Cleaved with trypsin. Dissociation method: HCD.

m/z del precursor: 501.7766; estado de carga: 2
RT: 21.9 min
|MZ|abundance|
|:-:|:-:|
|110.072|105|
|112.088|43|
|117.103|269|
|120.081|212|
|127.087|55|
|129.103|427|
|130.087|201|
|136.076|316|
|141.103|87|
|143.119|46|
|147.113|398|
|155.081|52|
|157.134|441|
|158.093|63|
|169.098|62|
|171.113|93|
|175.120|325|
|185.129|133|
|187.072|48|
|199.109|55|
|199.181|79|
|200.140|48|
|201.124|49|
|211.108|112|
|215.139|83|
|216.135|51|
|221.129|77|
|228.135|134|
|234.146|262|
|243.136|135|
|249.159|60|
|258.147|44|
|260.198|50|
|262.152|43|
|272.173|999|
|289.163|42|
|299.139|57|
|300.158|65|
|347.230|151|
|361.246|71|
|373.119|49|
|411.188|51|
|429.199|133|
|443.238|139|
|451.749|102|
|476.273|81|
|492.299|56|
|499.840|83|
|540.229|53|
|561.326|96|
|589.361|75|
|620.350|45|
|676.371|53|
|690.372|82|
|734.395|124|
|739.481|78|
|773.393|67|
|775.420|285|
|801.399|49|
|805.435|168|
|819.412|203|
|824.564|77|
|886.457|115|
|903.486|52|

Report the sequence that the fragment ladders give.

The neutral mass of the precursor (m/z 501.7766, 2+) is 1001.539 Da.

y ions in order from the C-terminus, measured from water plus a proton (19.018):
y1 147.113: +128.095 = K
y2 234.146: +87.033 = S
y3 347.230: +113.084 = L/I
y4 476.273: +129.043 = E
y5 589.361: +113.088 = L/I
y7 775.420: +186.059 = a mass that would fit A + D, or E + G
y8 903.486: +128.066 = Q
Whole peptide (MH+) minus the last y ion: 99.06 = V

The steps fix VQ{186.059}LELSK, where a mass stands for residues that they leave open. I and L are not distinguished.

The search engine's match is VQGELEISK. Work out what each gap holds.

Gap 186.059 -> GE (186.064)
Calculated mass 1001.539 Da; observed 1001.539 Da.

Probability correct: 99%
Peaks accounted for: [(129.103, "y1-H2O"), (130.087, "y1-NH3"), (147.113, "y1"), (200.140, "a2"), (211.108, "b2-NH3"), (216.135, "y2-H2O"), (228.135, "b2"), (234.146, "y2"), (300.158, "int(GEL)"), (347.230, "y3"), (429.199, "int(GELE)"), (443.238, "y8-H2O(2+)"), (476.273, "y4"), (589.361, "y5"), (775.420, "y7"), (886.457, "y8-NH3"), (903.486, "y8")]